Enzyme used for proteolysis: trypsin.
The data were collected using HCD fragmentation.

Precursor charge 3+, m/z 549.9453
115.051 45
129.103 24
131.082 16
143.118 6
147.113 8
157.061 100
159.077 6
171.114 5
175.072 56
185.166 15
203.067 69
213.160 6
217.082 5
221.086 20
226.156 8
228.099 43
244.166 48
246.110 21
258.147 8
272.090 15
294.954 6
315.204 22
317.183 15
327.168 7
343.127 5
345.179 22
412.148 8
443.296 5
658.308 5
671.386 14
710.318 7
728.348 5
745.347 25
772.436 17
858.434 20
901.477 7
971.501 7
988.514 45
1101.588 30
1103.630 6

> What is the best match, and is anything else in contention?
SDSSAVLSETNNKAPK (99%)

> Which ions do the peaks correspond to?
m/z 129.10: y1-H2O
m/z 131.08: int. SA-CO
m/z 143.12: int. AV-CO
m/z 147.11: y1
m/z 159.08: int. SA
m/z 171.11: int. AV
m/z 175.07: a2
m/z 185.17: int. VL-CO
m/z 203.07: b2
m/z 213.16: int. VL
m/z 217.08: int. SE
m/z 226.16: y2-H2O
m/z 228.10: int. SSA-H2O
m/z 244.17: y2
m/z 246.11: int. SSA
m/z 258.15: int. SAV
m/z 272.09: b3-H2O
m/z 315.20: y3
m/z 345.18: int. SSAV
m/z 443.30: y4
m/z 658.31: b13-H2O^2
m/z 671.39: y6
m/z 772.44: y7
m/z 901.48: y8
m/z 988.51: y9
m/z 1101.59: y10

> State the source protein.
Uncharacterized protein C5orf34 (C5orf34, Q96MH7), residues 155 to 170.

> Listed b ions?
b2.